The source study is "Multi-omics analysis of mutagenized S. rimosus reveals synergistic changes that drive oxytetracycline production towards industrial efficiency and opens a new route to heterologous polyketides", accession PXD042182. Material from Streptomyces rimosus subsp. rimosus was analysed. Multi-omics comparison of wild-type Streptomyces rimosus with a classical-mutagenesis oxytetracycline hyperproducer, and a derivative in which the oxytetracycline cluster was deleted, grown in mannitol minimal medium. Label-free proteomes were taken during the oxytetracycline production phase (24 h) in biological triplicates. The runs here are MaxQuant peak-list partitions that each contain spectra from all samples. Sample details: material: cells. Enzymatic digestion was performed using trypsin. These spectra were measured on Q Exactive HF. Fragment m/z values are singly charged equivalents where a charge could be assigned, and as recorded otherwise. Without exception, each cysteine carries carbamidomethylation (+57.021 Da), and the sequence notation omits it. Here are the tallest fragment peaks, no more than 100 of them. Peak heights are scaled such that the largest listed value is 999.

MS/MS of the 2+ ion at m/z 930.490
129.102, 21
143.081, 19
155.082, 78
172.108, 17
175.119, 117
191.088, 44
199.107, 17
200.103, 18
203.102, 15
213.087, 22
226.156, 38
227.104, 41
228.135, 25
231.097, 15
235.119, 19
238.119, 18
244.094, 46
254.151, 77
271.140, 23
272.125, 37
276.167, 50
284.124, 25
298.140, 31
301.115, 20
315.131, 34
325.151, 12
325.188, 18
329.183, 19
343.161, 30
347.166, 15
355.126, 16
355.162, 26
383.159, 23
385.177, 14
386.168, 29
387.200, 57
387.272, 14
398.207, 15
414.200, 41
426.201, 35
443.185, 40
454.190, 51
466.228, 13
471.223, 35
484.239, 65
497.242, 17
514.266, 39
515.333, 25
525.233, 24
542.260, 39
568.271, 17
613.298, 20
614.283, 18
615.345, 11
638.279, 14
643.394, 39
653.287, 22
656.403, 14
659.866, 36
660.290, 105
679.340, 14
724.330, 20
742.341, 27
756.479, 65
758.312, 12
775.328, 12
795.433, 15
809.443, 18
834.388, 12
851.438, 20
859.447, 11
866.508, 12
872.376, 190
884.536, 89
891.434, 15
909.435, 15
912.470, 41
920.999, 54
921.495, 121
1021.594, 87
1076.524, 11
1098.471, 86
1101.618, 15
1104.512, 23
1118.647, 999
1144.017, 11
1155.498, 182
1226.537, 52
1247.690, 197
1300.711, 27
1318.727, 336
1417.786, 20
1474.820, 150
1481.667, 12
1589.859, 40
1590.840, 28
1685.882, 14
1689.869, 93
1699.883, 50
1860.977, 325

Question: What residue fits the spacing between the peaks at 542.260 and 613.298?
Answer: The observed gap, 71.038, agrees with the residue mass of alanine (A), 71.037.

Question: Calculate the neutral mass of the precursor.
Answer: 1858.965 Da, the result of (m/z minus 1.00728) times 2.

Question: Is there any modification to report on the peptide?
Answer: No.

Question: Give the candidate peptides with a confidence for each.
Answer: AAQDGVAEPHQLQQLVR - 0.99

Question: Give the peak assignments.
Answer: 1118.647 -> y9, 1318.727 -> y11, 1247.690 -> y10, 1474.820 -> y13, 921.495 -> precursor-H2O^2, 175.119 -> y1, 884.536 -> y7, 1021.594 -> y8, 756.479 -> y6, 1699.883 -> y15-H2O, 244.094 -> internal QD, 227.104 -> internal EP, 1589.859 -> y14, 443.185 -> b5, 514.266 -> a6, 643.394 -> y5, 542.260 -> b6, 272.125 -> internal DGV, 659.866 -> y11^2, 315.131 -> internal AQD, 298.140 -> internal AEP, 343.161 -> internal DGVA, 386.168 -> b4, 742.341 -> b8, 1300.711 -> y11-H2O, 228.135 -> internal GVA, 515.333 -> y4, 525.233 -> b6-NH3, 1104.512 -> b11, 271.140 -> b3, 613.298 -> b7, 724.330 -> b8-H2O, 301.115 -> internal QDG, 1417.786 -> y12, 235.119 -> internal PH, 143.081 -> b2, 200.103 -> internal AQ, 172.108 -> internal AQ-CO, 199.107 -> internal EP-CO, 795.433 -> y14^2, 1101.618 -> y9-NH3, 387.272 -> y3, 1685.882 -> b16, 615.345 -> y10-H2O^2, 859.447 -> y15^2

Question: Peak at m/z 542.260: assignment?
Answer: The signal at m/z 542.260 is annotated b6: the first 6 residues (AAQDGV), charge 1+.

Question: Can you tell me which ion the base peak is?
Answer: m/z 1118.647 = y9; the last 9 residues (PHQLQQLVR), charge 1+.